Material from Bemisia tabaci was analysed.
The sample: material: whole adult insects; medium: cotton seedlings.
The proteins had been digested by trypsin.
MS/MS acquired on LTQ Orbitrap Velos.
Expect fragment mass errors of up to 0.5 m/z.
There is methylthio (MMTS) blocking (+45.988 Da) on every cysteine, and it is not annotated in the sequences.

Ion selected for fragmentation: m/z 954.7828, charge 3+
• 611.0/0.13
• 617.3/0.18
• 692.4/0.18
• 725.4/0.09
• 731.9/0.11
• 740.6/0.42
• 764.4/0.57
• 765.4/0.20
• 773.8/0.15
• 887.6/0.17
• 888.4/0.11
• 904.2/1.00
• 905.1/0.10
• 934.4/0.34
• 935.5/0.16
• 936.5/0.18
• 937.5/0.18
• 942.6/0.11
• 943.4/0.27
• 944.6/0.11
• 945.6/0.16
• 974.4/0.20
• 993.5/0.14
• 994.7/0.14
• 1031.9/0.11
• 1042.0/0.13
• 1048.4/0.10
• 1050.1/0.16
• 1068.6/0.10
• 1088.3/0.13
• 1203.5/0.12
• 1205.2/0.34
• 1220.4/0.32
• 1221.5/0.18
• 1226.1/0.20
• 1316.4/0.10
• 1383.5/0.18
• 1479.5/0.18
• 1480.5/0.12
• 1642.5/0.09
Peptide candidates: {"LVQANSDFVNNNYYGN[Deamidated]NGIFNEVQK": 0.30, "LVQANSDFVNNNYYGN[Deamidated]NGLFNEVQK": 0.30, "LVQANSDFVNNNYYGNN[Deamidated]GIFNEVQK": 0.25}
Interpreted peaks for the leading candidate: y11++ = 611.0; y5+ = 617.3; y12++ = 692.4; b13++ = 740.6; y6+ = 764.4; y6+ M+1 = 765.4; y13++ = 773.8; y15++ = 887.6; y8+ = 934.4; y8+ M+1 = 935.5; b9+ = 974.4; b18++ = 993.5; y17++ = 994.7; y9+ = 1048.4; b19++ = 1050.1; b10+ = 1088.3; y11-NH3+ = 1203.5; y11+ = 1220.4; y11+ M+1 = 1221.5; y21++ = 1226.1; b12+ = 1316.4; y12+ = 1383.5; b13+ = 1479.5; b13+ M+1 = 1480.5; b14+ = 1642.5